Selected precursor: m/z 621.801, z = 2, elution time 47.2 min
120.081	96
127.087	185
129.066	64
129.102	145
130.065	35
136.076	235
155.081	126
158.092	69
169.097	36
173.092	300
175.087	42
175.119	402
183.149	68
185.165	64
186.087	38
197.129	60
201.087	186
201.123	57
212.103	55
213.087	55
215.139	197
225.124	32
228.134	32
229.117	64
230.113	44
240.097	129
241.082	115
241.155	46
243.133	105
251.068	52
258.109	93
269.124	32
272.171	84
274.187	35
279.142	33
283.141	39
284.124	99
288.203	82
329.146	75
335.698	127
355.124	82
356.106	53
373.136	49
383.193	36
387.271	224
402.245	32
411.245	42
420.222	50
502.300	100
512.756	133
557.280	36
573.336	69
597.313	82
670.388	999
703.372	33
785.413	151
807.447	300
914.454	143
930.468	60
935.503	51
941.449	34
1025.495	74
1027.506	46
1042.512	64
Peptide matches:
1. AEQEDPADVLR (high)
Modifications: none
Elemental formula: C51H83N15O21
Explained intensity: 56%
Bond coverage: 9 of 10
Species: Salpingoeca rosetta
Neutral mass: 1241.587 Da
Fragment matches: 670.388 [y6] | 175.119 [y1] | 173.092 [a2] | 387.271 [y3] | 201.087 [b2] | 785.413 [y7] | 914.454 [y8] | 512.756 [y9-18(2+)] | 240.097 [internal-EQ-18] | 335.698 [y6(2+)] | 502.300 [y4] | 284.124 [internal-DPA] | 258.109 [internal-EQ] | 355.124 [internal-QED-18] | 288.203 [y2] | 329.146 [b3] | 1025.495 [y9-17] | 158.092 [y1-17] | 573.336 [y5] | 1042.512 [y9] | 213.087 [internal-DP] | 373.136 [internal-QED] | 230.113 [internal-EQ-28] | 383.193 [internal-PADV] | 169.097 [internal-PA]

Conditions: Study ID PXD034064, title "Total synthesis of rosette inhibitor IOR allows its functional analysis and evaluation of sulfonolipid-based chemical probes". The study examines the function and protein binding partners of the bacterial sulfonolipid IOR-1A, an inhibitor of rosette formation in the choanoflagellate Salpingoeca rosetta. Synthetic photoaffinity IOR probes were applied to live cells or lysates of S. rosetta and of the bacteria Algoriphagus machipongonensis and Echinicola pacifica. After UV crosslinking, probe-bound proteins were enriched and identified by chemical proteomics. The digestion used trypsin.